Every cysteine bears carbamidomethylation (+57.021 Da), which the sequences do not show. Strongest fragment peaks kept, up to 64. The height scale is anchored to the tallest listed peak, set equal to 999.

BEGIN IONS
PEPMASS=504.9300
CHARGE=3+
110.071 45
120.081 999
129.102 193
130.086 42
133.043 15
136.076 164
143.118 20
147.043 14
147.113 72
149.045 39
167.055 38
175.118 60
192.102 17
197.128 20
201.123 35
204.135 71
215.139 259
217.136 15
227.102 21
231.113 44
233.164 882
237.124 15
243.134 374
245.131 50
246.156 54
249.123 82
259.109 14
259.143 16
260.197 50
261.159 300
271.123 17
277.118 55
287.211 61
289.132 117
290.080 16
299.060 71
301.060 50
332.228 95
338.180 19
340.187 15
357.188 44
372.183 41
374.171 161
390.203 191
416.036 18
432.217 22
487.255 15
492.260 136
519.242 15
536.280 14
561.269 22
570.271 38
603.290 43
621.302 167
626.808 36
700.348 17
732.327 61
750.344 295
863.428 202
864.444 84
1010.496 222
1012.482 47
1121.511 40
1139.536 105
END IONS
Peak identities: 147.113 is y1, 204.135 is y2, 332.228 is y3, 492.260 is y4, 621.302 is y5, 750.344 is y6, 863.428 is y7, 432.217 is y7^2+, 1010.496 is y8, 1139.536 is y9, 570.271 is y9^2+, 626.808 is y10^2+, 700.348 is y11^2+, 261.159 is b2, 129.102 is y1-H2O, 130.086 is y1-NH3, 603.290 is y5-H2O, 732.327 is y6-H2O, 561.269 is y9-H2O^2+, 233.164 is a2, 215.139 is LE-CO internal, 243.134 is LE internal, 249.123 is EF-CO internal, 259.109 is EF-H2O internal, 277.118 is EF internal, 289.132 is CK internal, 290.080 is EC internal, 390.203 is FLE internal, 519.242 is EFLE internal, 120.081 is imm. F, 133.043 is imm. C(cam), 864.444 is y7 iso1
Candidate: LFLEFLEECKGK [0.99]
Mass error: -0.8 ppm

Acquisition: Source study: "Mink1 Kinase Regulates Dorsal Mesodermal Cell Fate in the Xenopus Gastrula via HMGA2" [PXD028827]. The sample comes from Xenopus tropicalis. The sample: material: whole embryo lysate, soluble fraction; genotype: mink1 crispant; treatment: Cas9 with mink1 sgRNA injection; time: stage 10. The instrument was LTQ Orbitrap Elite.